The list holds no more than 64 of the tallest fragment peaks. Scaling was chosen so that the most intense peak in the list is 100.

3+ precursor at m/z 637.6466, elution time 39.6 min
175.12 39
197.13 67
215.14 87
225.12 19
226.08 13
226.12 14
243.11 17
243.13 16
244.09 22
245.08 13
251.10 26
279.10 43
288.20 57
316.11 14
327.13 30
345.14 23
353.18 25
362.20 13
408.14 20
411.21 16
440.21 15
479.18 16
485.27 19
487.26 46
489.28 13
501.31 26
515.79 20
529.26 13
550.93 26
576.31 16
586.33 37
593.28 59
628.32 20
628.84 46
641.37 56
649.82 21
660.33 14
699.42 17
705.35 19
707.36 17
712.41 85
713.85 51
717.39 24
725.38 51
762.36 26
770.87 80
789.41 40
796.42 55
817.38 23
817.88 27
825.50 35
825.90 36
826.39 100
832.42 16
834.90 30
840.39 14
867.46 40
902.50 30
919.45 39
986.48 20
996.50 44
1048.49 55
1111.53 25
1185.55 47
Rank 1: EIQNGAIHESDSENVLR
Confidence: 99%
Molecular formula: C78H127N25O31; Precursor mass error: +2.6 ppm; Bonds covered: 12 of 16; From protein: Kinectin 1 (Ktn1, A0A8C2MDD5); Location: 66-82; Taxon: Cricetulus griseus; Measured neutral mass: 1909.918 Da; Order not shown by the fragments: E1-I2, G5-A6, S12-E13, N14-V15
Annotated peaks: y(1) (175.12) | a(2) (215.14) | b(2)-H2O (225.12) | EN-H2O internal (226.08) | QN internal (243.11) | b(2) (243.13) | EN internal (244.09) | y(2) (288.20) | b(3)-H2O (353.18) | y(4) (501.31) | y(10)²⁺ (593.28) | y(11)²⁺ (649.82) | y(13)²⁺ (713.85) | y(6) (717.39) | y(14)-NH3²⁺ (762.36) | y(14)²⁺ (770.87) | y(15)-H2O²⁺ (825.90) | y(15)-NH3²⁺ (826.39) | y(7) (832.42) | y(15)²⁺ (834.90) | y(8) (919.45) | y(9) (1048.49) | y(10) (1185.55)

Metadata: Sample from Cricetulus griseus. Peptides were produced with trypsin as the protease. MS2 spectra: HCD, acquired on Orbitrap Eclipse.